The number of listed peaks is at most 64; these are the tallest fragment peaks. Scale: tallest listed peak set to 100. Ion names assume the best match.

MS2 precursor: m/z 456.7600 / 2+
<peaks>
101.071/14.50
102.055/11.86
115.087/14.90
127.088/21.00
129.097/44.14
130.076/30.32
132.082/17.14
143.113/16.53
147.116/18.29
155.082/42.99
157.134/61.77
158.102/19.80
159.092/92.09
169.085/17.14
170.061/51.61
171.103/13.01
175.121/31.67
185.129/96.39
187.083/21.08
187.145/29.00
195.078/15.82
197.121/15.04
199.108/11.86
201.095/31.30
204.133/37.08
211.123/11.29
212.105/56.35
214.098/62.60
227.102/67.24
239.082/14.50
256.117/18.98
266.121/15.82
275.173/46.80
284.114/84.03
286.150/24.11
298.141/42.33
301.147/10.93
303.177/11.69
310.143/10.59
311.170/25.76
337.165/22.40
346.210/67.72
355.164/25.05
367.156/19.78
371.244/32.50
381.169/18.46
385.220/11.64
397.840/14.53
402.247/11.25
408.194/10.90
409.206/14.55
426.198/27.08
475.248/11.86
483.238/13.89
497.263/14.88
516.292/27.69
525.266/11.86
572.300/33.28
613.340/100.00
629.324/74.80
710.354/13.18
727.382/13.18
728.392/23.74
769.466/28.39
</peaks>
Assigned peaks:
- 185.129: b2
- 629.324: y7
- 346.210: y4
- 157.134: a2
- 275.173: y3
- 298.141: int. PEA
- 204.133: y2
- 572.300: y6
- 426.198: int. PEAAG
- 728.392: y8
- 102.055: immonium E
- 475.248: y5
First choice: IAVGPEAAGK 99%
Matched intensity: 28% | Bonds covered: 7 of 9 | Protein: Fructose-1,6-bisphosphatase class 2 (glpX, Q6M6E7) | Protein positions: 132-141 | Taxon: Corynebacterium glutamicum | Observed mass: 911.505 Da | Order taken from the database: I1-A2, G9-K10

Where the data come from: Sample from Corynebacterium glutamicum ATCC 13032. Conditions of this sample: strain: ATCC 13032; genotype: wild type; material: cells; medium: glucose minimal medium; time: late exponential phase; treatment: regular iron; dose: 36 µM iron. Enzyme: trypsin. Spectra were acquired on TripleTOF 6600.